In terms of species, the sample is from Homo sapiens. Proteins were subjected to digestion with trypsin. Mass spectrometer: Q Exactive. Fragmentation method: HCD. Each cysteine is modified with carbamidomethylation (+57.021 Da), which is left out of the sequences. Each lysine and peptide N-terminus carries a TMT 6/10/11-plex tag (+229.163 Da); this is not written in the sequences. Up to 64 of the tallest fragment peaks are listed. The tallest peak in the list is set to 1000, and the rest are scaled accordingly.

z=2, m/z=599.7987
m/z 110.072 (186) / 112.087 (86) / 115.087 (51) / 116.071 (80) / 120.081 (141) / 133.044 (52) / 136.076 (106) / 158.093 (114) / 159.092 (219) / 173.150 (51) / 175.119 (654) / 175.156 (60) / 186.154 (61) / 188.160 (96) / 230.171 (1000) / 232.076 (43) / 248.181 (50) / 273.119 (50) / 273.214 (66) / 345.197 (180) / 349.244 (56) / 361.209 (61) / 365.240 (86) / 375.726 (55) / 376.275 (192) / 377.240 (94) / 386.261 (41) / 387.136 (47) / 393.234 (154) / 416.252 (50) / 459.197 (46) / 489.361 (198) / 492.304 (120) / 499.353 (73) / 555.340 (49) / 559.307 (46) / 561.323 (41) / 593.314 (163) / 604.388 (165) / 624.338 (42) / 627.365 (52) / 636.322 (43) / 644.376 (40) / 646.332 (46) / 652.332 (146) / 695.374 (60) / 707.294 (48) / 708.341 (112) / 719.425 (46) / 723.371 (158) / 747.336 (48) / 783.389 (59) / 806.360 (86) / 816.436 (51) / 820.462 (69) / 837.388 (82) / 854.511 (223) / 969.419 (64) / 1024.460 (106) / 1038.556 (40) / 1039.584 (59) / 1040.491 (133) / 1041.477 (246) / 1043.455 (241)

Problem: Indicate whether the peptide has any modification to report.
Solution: None.

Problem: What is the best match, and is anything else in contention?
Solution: YVCAWDR
Est. probability: 0.95

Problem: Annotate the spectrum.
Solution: [(230.171, "cleaved tag"), (175.119, "y1"), (159.092, "imm. W"), (723.371, "b4"), (393.234, "b1"), (652.332, "b3"), (492.304, "b2"), (158.093, "y1-NH3"), (136.076, "imm. Y"), (365.240, "a1"), (806.360, "y6"), (112.087, "imm. R-NH3"), (695.374, "a4"), (133.044, "imm. C(cam)"), (273.119, "y2-NH3"), (707.294, "y5"), (459.197, "y3-NH3"), (624.338, "a3")]

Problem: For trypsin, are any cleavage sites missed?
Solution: No missed sites.

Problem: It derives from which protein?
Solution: Myeloid-associated differentiation marker (MYADM, Q96S97), residues 286 to 292.